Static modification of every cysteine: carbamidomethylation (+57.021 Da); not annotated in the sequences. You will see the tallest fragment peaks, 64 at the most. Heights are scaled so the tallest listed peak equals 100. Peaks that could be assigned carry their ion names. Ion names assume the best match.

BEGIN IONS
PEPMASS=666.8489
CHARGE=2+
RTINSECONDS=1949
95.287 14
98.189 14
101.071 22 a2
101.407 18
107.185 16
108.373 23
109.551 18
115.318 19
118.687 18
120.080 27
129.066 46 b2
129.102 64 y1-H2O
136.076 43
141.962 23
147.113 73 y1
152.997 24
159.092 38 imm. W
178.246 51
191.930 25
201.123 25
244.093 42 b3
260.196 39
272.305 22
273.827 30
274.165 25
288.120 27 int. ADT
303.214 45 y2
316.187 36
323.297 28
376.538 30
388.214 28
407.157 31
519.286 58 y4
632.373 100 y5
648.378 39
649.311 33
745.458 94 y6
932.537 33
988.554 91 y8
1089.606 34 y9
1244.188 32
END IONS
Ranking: {"GADTGWLLTDRK": 0.99}
PTMs: none
Chemical formula: C58H93N17O19
Intensity explained: 49%
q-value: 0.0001
Measured neutral mass: 1331.683 Da
Order taken from the database: G1-A2, G5-W6, T9-D10

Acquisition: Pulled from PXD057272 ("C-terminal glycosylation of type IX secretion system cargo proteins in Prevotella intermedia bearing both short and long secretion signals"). This one is from Prevotella intermedia ATCC 25611 = DSM 20706. The digesting enzyme was trypsin. Source instrument: Orbitrap Fusion Lumos.